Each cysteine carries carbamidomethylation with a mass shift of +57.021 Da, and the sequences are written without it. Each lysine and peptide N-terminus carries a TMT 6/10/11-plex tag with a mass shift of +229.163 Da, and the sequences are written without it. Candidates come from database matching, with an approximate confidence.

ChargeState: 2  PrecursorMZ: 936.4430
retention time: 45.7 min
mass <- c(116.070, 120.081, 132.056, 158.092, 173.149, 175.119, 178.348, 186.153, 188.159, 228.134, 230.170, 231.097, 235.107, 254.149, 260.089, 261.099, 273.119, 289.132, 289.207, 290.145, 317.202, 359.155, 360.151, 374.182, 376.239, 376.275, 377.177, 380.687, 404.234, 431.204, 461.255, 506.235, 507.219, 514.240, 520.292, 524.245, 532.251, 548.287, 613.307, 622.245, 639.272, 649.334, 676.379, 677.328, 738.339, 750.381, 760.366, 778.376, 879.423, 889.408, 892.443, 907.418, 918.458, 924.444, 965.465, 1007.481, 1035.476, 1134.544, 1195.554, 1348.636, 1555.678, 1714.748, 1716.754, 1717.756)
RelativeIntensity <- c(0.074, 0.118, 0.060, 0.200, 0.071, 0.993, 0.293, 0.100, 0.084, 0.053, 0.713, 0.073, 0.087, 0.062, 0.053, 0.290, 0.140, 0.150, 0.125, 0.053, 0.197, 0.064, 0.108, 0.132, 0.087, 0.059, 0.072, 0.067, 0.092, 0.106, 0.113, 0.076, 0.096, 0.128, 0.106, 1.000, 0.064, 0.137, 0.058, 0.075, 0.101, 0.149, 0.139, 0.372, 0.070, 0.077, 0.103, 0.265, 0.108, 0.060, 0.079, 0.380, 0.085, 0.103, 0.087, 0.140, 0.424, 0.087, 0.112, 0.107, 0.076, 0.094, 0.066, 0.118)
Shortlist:
1. SSGSETEQVVDFSDR (confidence 0.99)
Modified residues: only the fixed ones | Molecular formula: C74[13C]4H123N20[15N]O32 | Calculated mass: 1870.8748 Da | Mass error: -1.8 ppm | Explained intensity: 75% | Bond coverage: 14 of 14 | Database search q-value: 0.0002
Assignments:
m/z 524.245: y4
m/z 175.119: y1
m/z 230.170: cleaved tag
m/z 1035.476: b8
m/z 907.418: b7
m/z 677.328: b5
m/z 778.376: b6
m/z 158.092: y1-NH3
m/z 317.202: b1
m/z 649.334: a5
m/z 1007.481: a8
m/z 273.119: y2-NH3
m/z 548.287: b4
m/z 289.207: a1
m/z 120.081: imm(F)
m/z 461.255: b3
m/z 1195.554: y10
m/z 879.423: a7
m/z 360.151: y3-NH3
m/z 1348.636: b11
m/z 520.292: a4
m/z 760.366: b6-H2O
m/z 639.272: y5
m/z 507.219: y4-NH3
m/z 404.234: b2
m/z 965.465: y8
m/z 376.239: a2
m/z 235.107: int FS
m/z 1134.544: b9
m/z 750.381: a6
m/z 1555.678: y14
m/z 506.235: y4-H2O
m/z 622.245: y5-NH3
m/z 231.097: int ET
m/z 377.177: y3
m/z 738.339: y6
m/z 359.155: int TEQ
m/z 889.408: b7-H2O
m/z 290.145: y2
m/z 228.134: int QV

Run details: Organisms in this study: Homo sapiens and Mus musculus. Sample conditions: material: patient-derived xenograft tumor; clinical group: ER-positive breast cancer; fraction: 05. Proteolysis: trypsin. Setup: LTQ Orbitrap, HCD.